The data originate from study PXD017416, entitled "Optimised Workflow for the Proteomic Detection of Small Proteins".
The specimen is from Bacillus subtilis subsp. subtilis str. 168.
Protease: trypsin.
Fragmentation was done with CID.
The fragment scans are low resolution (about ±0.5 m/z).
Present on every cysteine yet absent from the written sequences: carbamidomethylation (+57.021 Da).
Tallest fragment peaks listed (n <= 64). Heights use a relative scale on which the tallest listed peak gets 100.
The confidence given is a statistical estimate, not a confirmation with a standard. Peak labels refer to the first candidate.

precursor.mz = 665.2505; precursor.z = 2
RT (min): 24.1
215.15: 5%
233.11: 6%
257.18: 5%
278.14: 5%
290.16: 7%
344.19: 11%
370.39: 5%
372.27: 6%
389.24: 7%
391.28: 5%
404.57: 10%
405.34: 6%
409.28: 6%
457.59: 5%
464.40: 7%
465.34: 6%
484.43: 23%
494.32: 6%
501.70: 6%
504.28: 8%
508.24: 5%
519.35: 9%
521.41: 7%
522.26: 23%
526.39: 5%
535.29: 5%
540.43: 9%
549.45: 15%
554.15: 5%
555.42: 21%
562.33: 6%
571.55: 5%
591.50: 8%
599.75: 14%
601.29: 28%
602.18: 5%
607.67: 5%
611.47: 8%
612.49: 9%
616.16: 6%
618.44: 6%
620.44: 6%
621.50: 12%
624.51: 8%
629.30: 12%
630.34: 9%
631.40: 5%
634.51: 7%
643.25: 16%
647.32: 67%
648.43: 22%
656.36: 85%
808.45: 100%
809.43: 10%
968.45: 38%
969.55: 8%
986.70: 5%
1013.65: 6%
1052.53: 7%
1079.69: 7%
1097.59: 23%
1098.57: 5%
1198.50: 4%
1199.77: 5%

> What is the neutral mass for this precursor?
Applying (m/z − 1.00728) × 2 yields 1328.486 Da.

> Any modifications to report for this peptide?
None.

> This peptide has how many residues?
A total of 11 residues.

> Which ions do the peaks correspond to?
278.14 y2 +MK
464.40 y4 +GE
624.51 y5 +C
808.45 y7 +PS
968.45 y8 +C
1097.59 y9 +E
549.45 y9++
1198.50 y10 +T
599.75 y10++
233.11 b2 +MT
522.26 b4 +EC
1052.53 b9
389.24 y3-H2O
540.43 y9-H2O++
215.15 b2-H2O
344.19 b3-H2O
504.28 b4-H2O
601.29 b5-H2O
494.32 a4
656.36 precursor-H2O++
602.18 b5-H2O iso1
809.43 y7 iso1
969.55 y8 iso1
1098.57 y9 iso1

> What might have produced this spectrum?
MTECPSCGEMK
ID confidence: 99%
Runners-up: nothing close